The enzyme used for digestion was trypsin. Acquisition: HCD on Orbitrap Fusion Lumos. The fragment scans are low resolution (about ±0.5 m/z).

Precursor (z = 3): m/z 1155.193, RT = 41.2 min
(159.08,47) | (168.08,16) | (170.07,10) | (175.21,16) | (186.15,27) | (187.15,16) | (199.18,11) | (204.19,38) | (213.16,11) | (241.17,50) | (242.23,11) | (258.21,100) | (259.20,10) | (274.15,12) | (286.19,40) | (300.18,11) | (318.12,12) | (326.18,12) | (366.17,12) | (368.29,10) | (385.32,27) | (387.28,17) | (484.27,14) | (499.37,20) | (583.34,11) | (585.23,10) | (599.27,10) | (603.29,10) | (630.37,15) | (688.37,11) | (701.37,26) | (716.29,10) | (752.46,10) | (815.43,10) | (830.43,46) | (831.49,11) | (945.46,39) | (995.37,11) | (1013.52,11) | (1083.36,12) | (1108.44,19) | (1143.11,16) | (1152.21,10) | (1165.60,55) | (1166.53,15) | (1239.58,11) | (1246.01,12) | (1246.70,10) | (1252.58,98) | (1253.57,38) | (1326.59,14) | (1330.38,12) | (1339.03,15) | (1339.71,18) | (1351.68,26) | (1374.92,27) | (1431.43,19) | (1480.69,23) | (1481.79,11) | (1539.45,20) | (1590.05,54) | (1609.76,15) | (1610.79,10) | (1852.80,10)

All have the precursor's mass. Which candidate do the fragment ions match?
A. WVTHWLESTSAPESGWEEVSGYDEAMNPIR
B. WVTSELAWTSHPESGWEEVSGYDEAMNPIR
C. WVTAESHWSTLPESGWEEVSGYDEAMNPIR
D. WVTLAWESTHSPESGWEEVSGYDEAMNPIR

Best fit: B
Matched b and y ion counts: 20 for A, 27 for B, 20 for C and 21 for D.

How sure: 0.99
Ion assignments:
ion	m/z
imm(W)	159.08
y1	175.21
a2	258.21
b2	286.19
y3-NH3	368.29
y3	385.32
b3	387.28
y4	499.37
y10²⁺	583.34
b5-H2O	585.23
b5	603.29
y5	630.37
a6	688.37
y6	701.37
b6	716.29
y7	830.43
y7 M+1	831.49
y8	945.46
y19²⁺	1083.36
y9	1108.44
y20-H2O²⁺	1143.11
y20²⁺	1152.21
y10	1165.60
y10 M+1	1166.53
y22²⁺	1246.01
y11	1252.58
y11 M+1	1253.57
y23²⁺	1339.03
y12	1351.68
y24²⁺	1374.92
y25²⁺	1431.43
y13	1480.69
y13 M+1	1481.79
y27²⁺	1539.45
y28²⁺	1590.05
y14	1609.76
y14 M+1	1610.79
y16	1852.80